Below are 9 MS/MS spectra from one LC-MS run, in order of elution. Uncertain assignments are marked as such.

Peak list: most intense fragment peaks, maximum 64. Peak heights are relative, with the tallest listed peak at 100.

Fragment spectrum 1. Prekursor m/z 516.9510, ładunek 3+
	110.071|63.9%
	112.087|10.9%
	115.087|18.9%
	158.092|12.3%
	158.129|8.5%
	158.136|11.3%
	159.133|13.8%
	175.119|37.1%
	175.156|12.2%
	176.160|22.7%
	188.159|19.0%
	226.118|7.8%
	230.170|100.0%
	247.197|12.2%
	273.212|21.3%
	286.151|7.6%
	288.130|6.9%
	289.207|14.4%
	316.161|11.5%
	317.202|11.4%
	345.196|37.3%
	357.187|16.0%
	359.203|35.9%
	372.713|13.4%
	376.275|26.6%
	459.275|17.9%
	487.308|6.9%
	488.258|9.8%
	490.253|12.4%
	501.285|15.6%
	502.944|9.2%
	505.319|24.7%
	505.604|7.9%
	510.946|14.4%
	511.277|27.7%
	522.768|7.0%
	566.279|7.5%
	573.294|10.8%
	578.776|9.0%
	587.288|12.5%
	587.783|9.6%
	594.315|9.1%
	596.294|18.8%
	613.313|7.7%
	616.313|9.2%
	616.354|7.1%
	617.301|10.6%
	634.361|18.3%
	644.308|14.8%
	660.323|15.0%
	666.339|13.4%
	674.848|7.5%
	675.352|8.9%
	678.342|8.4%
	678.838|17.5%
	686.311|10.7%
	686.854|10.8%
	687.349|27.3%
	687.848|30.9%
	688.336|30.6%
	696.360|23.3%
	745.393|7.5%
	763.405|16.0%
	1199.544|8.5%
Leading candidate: [+229.1629]-DREREEEK[+229.1629]
Conf.: secure, 99%
Modified residues: a TMT 6/10/11-plex tag on the N-terminus and a TMT 6/10/11-plex tag on K8
Error: +0.2 ppm
Neutral mass: 1547.831 Da
Peak identities:
- 376.275: y1
- 505.319: y2
- 634.361: y3
- 763.405: y4
- 345.196: b1
- 522.768: b6++
- 587.288: b7++
- 487.308: y2-H2O
- 616.354: y3-H2O
- 745.393: y4-H2O
- 594.315: y7-NH3++
- 613.313: b3-NH3
- 578.776: b7-NH3++
- 317.202: a1
- 510.946: p-H2O+++
- 511.277: p-NH3+++
- 112.087: imm(R-NH3)
- 230.170: intact tag

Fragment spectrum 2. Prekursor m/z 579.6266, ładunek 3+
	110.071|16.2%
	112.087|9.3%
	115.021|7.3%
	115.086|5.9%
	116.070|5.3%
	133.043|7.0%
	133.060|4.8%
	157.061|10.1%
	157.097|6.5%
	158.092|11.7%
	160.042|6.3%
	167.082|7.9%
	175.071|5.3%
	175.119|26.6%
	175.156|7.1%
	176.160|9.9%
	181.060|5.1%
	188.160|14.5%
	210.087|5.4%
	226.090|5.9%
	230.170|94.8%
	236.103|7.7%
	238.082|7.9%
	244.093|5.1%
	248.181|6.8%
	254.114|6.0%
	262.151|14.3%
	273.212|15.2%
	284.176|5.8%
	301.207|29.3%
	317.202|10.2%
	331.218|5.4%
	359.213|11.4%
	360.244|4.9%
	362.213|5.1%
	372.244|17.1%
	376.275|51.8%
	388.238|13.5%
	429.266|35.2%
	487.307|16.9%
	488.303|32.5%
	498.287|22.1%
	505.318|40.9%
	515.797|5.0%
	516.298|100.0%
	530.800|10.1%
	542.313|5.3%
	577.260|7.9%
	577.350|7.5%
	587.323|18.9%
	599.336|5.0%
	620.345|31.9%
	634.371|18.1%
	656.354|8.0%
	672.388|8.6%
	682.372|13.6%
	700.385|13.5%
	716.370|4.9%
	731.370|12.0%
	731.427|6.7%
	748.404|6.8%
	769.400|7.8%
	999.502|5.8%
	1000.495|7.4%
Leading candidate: [+229.1629]-AAGSPSSSDQDEK[+229.1629]
Conf.: secure, 99%
Modified residues: a TMT 6/10/11-plex tag on the N-terminus and a TMT 6/10/11-plex tag on K13
Error: -2.9 ppm
Neutral mass: 1735.858 Da
Peak identities:
- 376.275: y1
- 505.318: y2
- 620.345: y3
- 748.404: y4
- 301.207: b1
- 372.244: b2
- 429.266: b3
- 516.298: b4
- 700.385: b6
- 487.307: y2-H2O
- 731.370: y4-NH3
- 498.287: b4-H2O
- 682.372: b6-H2O
- 769.400: b7-H2O
- 273.212: a1
- 488.303: a4
- 672.388: a6
- 157.061: int SS-H2O
- 175.071: int SS
- 244.093: int DQ
- 230.170: intact tag

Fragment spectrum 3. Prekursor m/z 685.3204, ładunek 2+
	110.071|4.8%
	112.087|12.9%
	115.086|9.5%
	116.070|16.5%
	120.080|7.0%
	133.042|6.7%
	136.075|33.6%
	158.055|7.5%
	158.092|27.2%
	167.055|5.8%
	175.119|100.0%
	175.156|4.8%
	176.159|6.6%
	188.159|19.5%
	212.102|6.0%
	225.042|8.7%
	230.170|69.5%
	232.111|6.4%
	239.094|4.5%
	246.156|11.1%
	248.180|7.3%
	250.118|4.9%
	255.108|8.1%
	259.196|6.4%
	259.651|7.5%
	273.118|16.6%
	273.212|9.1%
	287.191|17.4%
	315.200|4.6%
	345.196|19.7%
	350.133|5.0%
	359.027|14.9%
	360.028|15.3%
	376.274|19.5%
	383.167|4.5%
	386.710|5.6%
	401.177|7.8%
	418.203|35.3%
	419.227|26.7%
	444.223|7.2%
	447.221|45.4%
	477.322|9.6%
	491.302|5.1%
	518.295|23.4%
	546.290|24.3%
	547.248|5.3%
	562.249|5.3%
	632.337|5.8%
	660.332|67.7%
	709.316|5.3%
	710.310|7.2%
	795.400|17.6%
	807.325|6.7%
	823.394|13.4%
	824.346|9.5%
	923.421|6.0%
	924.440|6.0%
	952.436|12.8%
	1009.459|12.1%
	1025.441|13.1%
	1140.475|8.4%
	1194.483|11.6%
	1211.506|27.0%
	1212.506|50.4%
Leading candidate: [+229.1629]-GC[+57.0215]VNYEGADR
Conf.: secure, 99%
Modified residues: a TMT 6/10/11-plex tag on the N-terminus and carbamidomethylation on C2
Error: -2.4 ppm
Neutral mass: 1368.626 Da
Peak identities:
- 175.119: y1
- 418.203: y4
- 547.248: y5
- 710.310: y6
- 824.346: y7
- 923.421: y8
- 287.191: b1
- 447.221: b2
- 546.290: b3
- 660.332: b4
- 823.394: b5
- 952.436: b6
- 1009.459: b7
- 158.092: y1-NH3
- 273.118: y2-NH3
- 401.177: y4-NH3
- 807.325: y7-NH3
- 259.196: a1
- 419.227: a2
- 518.295: a3
- 632.337: a4
- 795.400: a5
- 924.440: a6
- 350.133: int YEG
- 112.087: imm(R-NH3)
- 133.042: imm(C(cam))
- 136.075: imm(Y)
- 230.170: intact tag

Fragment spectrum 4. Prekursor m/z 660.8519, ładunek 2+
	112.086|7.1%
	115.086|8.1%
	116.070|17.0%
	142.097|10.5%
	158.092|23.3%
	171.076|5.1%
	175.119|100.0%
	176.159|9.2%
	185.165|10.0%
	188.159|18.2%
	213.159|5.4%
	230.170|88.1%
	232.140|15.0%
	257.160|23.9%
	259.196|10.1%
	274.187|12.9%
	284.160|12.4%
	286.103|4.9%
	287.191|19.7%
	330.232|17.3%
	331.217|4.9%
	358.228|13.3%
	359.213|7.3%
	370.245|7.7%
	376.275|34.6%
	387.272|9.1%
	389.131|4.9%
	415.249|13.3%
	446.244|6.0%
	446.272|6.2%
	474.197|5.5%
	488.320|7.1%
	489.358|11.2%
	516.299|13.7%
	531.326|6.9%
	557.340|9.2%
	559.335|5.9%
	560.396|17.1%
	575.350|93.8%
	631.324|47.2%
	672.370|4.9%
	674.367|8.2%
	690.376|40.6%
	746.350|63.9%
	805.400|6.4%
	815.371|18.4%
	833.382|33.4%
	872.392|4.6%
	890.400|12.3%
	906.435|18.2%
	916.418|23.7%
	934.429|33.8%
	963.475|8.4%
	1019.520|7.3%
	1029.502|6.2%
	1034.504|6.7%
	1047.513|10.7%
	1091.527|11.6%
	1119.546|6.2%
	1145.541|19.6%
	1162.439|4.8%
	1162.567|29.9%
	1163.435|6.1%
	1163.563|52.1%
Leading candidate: [+229.1629]-GAGTDDSTLVR
Conf.: secure, 99%
Modified residues: a TMT 6/10/11-plex tag on the N-terminus
Error: +0.6 ppm
Neutral mass: 1319.689 Da
Peak identities:
- 175.119: y1
- 274.187: y2
- 387.272: y3
- 488.320: y4
- 575.350: y5
- 690.376: y6
- 805.400: y7
- 963.475: y9
- 1034.504: y10
- 287.191: b1
- 358.228: b2
- 415.249: b3
- 516.299: b4
- 631.324: b5
- 746.350: b6
- 833.382: b7
- 934.429: b8
- 1047.513: b9
- 158.092: y1-NH3
- 257.160: y2-NH3
- 370.245: y3-NH3
- 557.340: y5-H2O
- 672.370: y6-H2O
- 815.371: b7-H2O
- 916.418: b8-H2O
- 1029.502: b9-H2O
- 259.196: a1
- 330.232: a2
- 906.435: a8
- 1019.520: a9
- 185.165: int LV-CO
- 213.159: int LV
- 389.131: int GTDD
- 112.086: imm(R-NH3)
- 230.170: intact tag

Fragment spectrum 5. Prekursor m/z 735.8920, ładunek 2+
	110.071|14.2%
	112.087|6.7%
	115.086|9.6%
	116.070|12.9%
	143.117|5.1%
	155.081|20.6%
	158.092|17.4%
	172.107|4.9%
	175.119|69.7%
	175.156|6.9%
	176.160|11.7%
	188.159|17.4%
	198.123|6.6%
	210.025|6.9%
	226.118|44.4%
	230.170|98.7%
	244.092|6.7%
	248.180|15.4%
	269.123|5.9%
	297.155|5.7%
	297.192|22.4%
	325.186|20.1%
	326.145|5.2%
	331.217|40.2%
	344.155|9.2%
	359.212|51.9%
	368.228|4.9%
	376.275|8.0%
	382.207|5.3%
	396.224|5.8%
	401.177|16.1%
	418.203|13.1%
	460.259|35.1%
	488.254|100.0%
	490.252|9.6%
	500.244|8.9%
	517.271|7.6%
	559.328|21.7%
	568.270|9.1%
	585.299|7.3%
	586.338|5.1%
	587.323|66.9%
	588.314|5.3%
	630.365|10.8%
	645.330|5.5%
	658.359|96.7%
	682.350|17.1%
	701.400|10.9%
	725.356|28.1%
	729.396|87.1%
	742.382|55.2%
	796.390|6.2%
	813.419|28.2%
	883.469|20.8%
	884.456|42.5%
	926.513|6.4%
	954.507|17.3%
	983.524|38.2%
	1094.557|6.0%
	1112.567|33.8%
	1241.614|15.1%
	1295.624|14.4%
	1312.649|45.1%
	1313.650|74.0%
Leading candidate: [+229.1629]-EEVAAPGAVGGER
Conf.: secure, 99%
Modified residues: a TMT 6/10/11-plex tag on the N-terminus
Error: +1.2 ppm
Neutral mass: 1469.769 Da
Peak identities:
- 175.119: y1
- 418.203: y4
- 517.271: y5
- 588.314: y6
- 645.330: y7
- 742.382: y8
- 813.419: y9
- 884.456: y10
- 983.524: y11
- 1112.567: y12
- 359.212: b1
- 488.254: b2
- 587.323: b3
- 658.359: b4
- 729.396: b5
- 883.469: b7
- 954.507: b8
- 158.092: y1-NH3
- 344.155: y3-NH3
- 401.177: y4-NH3
- 500.244: y5-NH3
- 725.356: y8-NH3
- 796.390: y9-NH3
- 1094.557: y12-H2O
- 331.217: a1
- 460.259: a2
- 559.328: a3
- 630.365: a4
- 701.400: a5
- 926.513: a8
- 155.081: int PG
- 226.118: int APG
- 244.092: int GGE
- 297.155: int AAPG
- 325.186: int PGAV
- 382.207: int PGAVG
- 112.087: imm(R-NH3)
- 230.170: intact tag

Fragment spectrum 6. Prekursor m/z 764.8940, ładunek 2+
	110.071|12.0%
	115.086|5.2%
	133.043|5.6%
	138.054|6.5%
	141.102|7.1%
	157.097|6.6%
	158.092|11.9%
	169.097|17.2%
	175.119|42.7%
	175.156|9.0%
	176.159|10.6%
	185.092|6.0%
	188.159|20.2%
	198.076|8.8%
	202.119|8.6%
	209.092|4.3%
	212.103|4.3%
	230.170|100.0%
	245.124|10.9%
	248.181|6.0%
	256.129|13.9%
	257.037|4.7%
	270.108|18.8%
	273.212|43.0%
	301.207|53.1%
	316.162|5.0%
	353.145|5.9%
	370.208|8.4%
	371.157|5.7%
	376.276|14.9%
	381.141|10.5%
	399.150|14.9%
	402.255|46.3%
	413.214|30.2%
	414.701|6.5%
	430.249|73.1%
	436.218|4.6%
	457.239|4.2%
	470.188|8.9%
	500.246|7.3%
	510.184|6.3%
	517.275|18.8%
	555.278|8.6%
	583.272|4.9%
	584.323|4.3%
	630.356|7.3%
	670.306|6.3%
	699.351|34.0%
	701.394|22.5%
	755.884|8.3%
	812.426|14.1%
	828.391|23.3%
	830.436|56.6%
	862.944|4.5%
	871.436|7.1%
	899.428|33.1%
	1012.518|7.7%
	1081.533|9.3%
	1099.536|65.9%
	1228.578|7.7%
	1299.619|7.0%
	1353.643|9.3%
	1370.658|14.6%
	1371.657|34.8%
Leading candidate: [+229.1629]-AEPGDEALSPASR
Conf.: secure, 99%
Modified residues: a TMT 6/10/11-plex tag on the N-terminus
Error: +0.2 ppm
Neutral mass: 1527.773 Da
Peak identities:
- 175.119: y1
- 517.275: y5
- 630.356: y6
- 701.394: y7
- 830.436: y8
- 1228.578: y12
- 301.207: b1
- 430.249: b2
- 584.323: b4
- 699.351: b5
- 828.391: b6
- 899.428: b7
- 1012.518: b8
- 1099.536: b9
- 158.092: y1-NH3
- 245.124: y2-NH3
- 316.162: y3-NH3
- 413.214: y4-NH3
- 500.246: y5-NH3
- 812.426: y8-H2O
- 1081.533: b9-H2O
- 273.212: a1
- 402.255: a2
- 871.436: a7
- 755.884: p-H2O++
- 141.102: int PA-CO
- 157.097: int SP-CO
- 169.097: int PA
- 185.092: int SP
- 256.129: int SPA
- 270.108: int PGD
- 399.150: int EPGD
- 470.188: int PGDEA
- 583.272: int PGDEAL
- 230.170: intact tag

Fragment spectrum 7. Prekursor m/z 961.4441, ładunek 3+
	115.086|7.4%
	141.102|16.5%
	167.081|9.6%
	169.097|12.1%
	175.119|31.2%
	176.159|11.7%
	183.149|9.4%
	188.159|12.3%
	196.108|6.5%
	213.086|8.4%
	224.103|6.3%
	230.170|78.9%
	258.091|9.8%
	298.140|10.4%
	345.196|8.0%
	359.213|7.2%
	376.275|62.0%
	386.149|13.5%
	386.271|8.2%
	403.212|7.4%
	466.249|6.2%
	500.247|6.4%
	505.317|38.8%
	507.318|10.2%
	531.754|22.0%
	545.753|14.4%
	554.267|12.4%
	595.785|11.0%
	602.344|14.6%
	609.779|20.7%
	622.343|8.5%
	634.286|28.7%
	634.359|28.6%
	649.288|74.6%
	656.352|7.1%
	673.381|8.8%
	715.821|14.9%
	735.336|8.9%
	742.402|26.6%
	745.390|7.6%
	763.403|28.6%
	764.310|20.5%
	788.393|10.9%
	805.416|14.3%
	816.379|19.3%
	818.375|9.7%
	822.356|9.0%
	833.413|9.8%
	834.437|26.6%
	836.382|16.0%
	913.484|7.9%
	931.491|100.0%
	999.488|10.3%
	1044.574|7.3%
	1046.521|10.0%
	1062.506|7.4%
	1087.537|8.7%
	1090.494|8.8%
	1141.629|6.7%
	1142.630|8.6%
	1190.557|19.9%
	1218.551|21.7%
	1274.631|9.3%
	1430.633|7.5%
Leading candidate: [+229.1629]-RSEAC[+57.0215]PC[+57.0215]QPDSGS[+79.9663]PLPAEEEK[+229.1629]
Conf.: favoured, 80%
Competing matches: [+229.1629]-RSEAC[+57.0215]PC[+57.0215]QPDS[+79.9663]GSPLPAEEEK[+229.1629] [outside chance, 20%]
Positional isomers that this scan does not fully resolve.
Neutral mass: 2881.310 Da
Peak identities under the best match:
- 376.275: y1
- 505.317: y2
- 634.359: y3
- 763.403: y4
- 834.437: y5
- 931.491: y6
- 466.249: y6++
- 1044.574: y7
- 1141.629: y8
- 386.271: b1
- 602.344: b3
- 673.381: b4
- 833.413: b5
- 1090.494: b7
- 545.753: b7++
- 1218.551: b8
- 609.779: b8++
- 1430.633: b10
- 715.821: b10++
- 745.390: y4-H2O
- 913.484: y6-H2O
- 656.352: b4-NH3
- 816.379: b5-NH3
- 822.356: b13-H3PO4++
- 805.416: a5
- 1062.506: a7
- 1190.557: a8
- 141.102: int PA-CO
- 169.097: int PA
- 213.086: int PD
- 258.091: int C[+57.0215]P
- 298.140: int PAE
- 386.149: int PC[+57.0215]Q
- 230.170: intact tag
- 1142.630: y8 iso1

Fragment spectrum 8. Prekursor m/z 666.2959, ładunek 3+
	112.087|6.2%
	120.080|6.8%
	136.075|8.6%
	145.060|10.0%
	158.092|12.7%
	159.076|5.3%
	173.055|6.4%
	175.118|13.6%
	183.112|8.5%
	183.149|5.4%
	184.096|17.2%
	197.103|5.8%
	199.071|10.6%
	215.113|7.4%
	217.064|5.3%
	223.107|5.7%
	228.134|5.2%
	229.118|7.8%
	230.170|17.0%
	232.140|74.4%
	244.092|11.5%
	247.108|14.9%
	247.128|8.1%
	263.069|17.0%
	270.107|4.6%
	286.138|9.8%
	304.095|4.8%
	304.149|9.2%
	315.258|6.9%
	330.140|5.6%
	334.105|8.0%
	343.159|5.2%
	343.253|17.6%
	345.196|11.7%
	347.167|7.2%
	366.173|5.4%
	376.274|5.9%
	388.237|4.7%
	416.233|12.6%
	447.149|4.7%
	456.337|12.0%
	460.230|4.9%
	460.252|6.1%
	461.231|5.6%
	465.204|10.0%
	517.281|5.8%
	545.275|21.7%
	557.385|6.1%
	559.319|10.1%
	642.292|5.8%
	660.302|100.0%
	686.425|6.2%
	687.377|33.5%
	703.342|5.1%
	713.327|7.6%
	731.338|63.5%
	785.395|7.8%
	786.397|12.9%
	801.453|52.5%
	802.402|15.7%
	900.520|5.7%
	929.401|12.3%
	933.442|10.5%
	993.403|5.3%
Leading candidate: [+229.1629]-DAEDAM[+15.9949]DAMDGAVLDGR
Conf.: secure, 98%
Modified residues: a TMT 6/10/11-plex tag on the N-terminus and oxidation on M6
Error: -2.9 ppm
Neutral mass: 1995.866 Da
Peak identities:
- 175.118: y1
- 232.140: y2
- 347.167: y3
- 460.252: y4
- 559.319: y5
- 687.377: y7
- 802.402: y8
- 933.442: y9
- 345.196: b1
- 416.233: b2
- 545.275: b3
- 660.302: b4
- 731.338: b5
- 993.403: b7
- 158.092: y1-NH3
- 215.113: y2-NH3
- 330.140: y3-NH3
- 642.292: b4-H2O
- 713.327: b5-H2O
- 929.401: b7-CH4SO
- 388.237: a2
- 517.281: a3
- 703.342: a5
- 145.060: int DG-CO
- 173.055: int DG
- 228.134: int GAV
- 229.118: int LD
- 244.092: int DGA
- 263.069: int M[+15.9949]D
- 286.138: int LDG
- 304.095: int MDG
- 334.105: int DAM[+15.9949]
- 343.159: int DGAV
- 112.087: imm(R-NH3)
- 230.170: intact tag

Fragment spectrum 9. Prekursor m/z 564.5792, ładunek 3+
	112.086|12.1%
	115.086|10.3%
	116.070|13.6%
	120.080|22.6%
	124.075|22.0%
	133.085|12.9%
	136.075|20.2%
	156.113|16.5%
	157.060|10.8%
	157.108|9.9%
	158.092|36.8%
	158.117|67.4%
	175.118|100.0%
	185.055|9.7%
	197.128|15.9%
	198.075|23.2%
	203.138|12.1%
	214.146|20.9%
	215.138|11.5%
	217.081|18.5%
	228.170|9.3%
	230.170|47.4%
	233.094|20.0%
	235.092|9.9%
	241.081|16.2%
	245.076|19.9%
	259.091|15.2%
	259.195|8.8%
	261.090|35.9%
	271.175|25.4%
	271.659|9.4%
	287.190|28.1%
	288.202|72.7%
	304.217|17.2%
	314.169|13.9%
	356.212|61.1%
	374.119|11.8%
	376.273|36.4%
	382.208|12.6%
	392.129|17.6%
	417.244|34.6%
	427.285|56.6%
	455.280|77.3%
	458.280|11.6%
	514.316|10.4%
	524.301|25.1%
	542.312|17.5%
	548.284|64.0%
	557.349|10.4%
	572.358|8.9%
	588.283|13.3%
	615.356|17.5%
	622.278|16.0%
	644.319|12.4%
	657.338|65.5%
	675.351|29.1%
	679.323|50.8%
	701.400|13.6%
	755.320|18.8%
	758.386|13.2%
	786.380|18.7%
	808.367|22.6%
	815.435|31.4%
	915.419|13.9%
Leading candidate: [+229.1629]-GS[+79.9663]VSDEEMMELR
Conf.: secure, 99%
Modified residues: a TMT 6/10/11-plex tag on the N-terminus and phosphorylation on S2
Error: +0.7 ppm
Neutral mass: 1690.716 Da
Peak identities:
- 175.118: y1
- 288.202: y2
- 417.244: y3
- 548.284: y4
- 679.323: y5
- 808.367: y6
- 287.190: b1
- 755.320: b5
- 157.108: y1-H2O
- 158.092: y1-NH3
- 271.175: y2-NH3
- 356.212: b2-H3PO4
- 455.280: b3-H3PO4
- 542.312: b4-H3PO4
- 622.278: b4-H2O
- 657.338: b5-H3PO4
- 786.380: b6-H3PO4
- 915.419: b7-H3PO4
- 259.195: a1
- 217.081: int DE-CO
- 233.094: int EM-CO
- 241.081: int EE-H2O
- 245.076: int DE
- 259.091: int EE
- 261.090: int EM
- 374.119: int DEE
- 392.129: int EMM
- 112.086: imm(R-NH3)
- 230.170: intact tag

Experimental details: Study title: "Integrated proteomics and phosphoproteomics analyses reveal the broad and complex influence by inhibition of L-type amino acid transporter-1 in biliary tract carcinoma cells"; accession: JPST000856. The sample was obtained from Homo sapiens. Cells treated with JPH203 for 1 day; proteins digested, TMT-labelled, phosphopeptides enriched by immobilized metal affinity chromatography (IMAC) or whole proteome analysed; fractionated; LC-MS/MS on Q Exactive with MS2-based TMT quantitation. The sample: strain: KKU-213; material: biliary tract cancer cells; extract: whole proteome. Protease for the digest: trypsin. Measured on Q Exactive.